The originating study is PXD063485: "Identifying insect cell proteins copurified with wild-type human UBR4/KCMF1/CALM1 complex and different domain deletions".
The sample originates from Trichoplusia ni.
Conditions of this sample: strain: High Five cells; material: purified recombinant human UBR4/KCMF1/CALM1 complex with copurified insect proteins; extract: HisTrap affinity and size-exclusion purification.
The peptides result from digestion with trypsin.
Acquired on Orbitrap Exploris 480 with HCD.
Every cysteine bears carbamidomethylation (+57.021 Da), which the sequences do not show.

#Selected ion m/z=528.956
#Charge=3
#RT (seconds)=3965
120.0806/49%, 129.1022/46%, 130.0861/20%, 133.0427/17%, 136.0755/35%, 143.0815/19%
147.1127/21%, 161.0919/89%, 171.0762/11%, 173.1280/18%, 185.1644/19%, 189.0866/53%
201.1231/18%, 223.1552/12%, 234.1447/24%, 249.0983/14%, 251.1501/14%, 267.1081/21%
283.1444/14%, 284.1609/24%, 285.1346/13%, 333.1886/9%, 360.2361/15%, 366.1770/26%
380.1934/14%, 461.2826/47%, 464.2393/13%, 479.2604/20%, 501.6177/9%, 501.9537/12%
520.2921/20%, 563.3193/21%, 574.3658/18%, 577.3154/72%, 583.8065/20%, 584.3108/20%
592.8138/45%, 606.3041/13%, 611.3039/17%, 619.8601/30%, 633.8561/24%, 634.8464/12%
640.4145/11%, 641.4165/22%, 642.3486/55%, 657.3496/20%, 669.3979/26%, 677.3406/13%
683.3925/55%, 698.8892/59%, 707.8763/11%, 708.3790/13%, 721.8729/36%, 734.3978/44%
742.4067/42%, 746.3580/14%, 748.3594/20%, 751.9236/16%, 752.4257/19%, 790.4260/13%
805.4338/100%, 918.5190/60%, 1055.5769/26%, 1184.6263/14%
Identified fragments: 147.1127 [y1 +K], 360.2361 [y3 +GR], 461.2826 [y4 +T], 574.3658 [y5 +I], 734.3978 [y6 +C], 805.4338 [y7 +A], 918.5190 [y8 +L], 1055.5769 [y9 +H], 1184.6263 [y10 +E], 592.8138 [y10++], 642.3486 [y11++ +V], 698.8892 [y12++ +L], 742.4067 [y13++ +S], 189.0866 [b2 +TS], 129.1022 [y1-H2O], 130.0861 [y1-NH3], 583.8065 [y10-H2O++], 171.0762 [b2-H2O], 284.1609 [b3-H2O], 161.0919 [a2], 173.1280 [SL-CO internal], 201.1231 [SL internal], 223.1552 [HL-CO internal], 249.0983 [EH-H2O internal], 251.1501 [HL internal], 267.1081 [EH internal], 366.1770 [VEH internal], 380.1934 [EHL internal], 479.2604 [LVEH internal], 133.0427 [imm C(cam)], 584.3108 [y10-H2O++ isotope]
What it could be:
#1 TSLVEHLACITGRK: almost certain, 99%
Modified residues: only the fixed ones | Calculated mass: 1583.8454 Da | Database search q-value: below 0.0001 | Species: Trichoplusia ni | Observed mass: 1583.846 Da